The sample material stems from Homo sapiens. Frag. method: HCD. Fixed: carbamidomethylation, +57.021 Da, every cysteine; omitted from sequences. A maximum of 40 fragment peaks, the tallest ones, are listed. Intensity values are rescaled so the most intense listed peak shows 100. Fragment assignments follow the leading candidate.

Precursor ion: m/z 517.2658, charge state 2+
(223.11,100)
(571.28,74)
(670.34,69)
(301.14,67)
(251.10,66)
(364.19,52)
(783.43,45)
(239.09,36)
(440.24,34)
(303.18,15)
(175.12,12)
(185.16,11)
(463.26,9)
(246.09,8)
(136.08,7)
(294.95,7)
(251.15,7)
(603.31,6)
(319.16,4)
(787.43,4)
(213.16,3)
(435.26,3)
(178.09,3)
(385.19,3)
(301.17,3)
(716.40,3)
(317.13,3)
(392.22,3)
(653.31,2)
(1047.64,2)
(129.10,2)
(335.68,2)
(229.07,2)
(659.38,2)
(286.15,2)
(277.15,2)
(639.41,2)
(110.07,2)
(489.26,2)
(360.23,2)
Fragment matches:
ion	m/z
imm. H	110.07
imm. Y	136.08
y1	175.12
int(LV-CO)	185.16
int(LV)	213.16
a2	223.11
b2	251.10
int(YL)	277.15
y2-NH3	286.15
y2	303.18
y5++	335.68
b3	364.19
y6++	392.22
a4	435.26
y3	440.24
b4	463.26
y4	571.28
y5	670.34
y6	783.43
Peptide: SYLVMHQR [high, 99%]
Mods: none
Formula: C45H72N14O12S
Calculated mass: 1032.5175 Da
Precursor error: -0.4 ppm
Source protein: Zinc finger protein 544 (ZNF544, Q6NX49)
Location: 645-652
Residues the ladder does not order: S1-Y2